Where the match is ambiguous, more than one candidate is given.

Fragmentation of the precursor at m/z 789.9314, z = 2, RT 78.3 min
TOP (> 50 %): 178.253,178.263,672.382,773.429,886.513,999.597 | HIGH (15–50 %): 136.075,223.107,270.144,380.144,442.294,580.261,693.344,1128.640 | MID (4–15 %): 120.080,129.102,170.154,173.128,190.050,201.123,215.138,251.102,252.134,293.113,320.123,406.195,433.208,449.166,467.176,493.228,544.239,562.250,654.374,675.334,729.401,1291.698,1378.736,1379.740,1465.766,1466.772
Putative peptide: LSSYEIITPWRLT
Estimated probability: 99%
Next best: -
Modified residues: none; Formula: C74H115N17O21; Theoretical neutral mass: 1577.8453 Da; Explained intensity: 71%; Neutral mass: 1577.848 Da
Labelled peaks:
672.382	y5
773.429	y6
886.513	y7
999.597	y8
1128.640	y9
1291.698	y10
1378.736	y11
1465.766	y12
201.123	b2
580.261	b5
693.344	b6
215.138	y2-H2O
654.374	y5-H2O
270.144	b3-H2O
433.208	b4-H2O
562.250	b5-H2O
675.334	b6-H2O
173.128	a2
223.107	int SY-CO
251.102	int SY
293.113	int YE
380.144	int SYE
406.195	int YEI
467.176	int SSYE
493.228	int SYEI
136.075	Y immonium
1379.740	y11 isotope
1466.772	y12 isotope

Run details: The sample was prepared from Homo sapiens. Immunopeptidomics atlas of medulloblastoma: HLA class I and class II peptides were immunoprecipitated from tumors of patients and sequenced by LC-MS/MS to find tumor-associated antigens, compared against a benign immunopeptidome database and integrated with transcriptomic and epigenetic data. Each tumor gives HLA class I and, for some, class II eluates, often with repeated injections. Conditions of this sample: material: brain tumor tissue; clinical group: medulloblastoma; extract: HLA class II immunoprecipitation (Tü39 and L243). Keep in mind that nobody digested this sample with a protease before measuring it. Mass spectrometer Orbitrap Fusion Lumos, fragmentation HCD.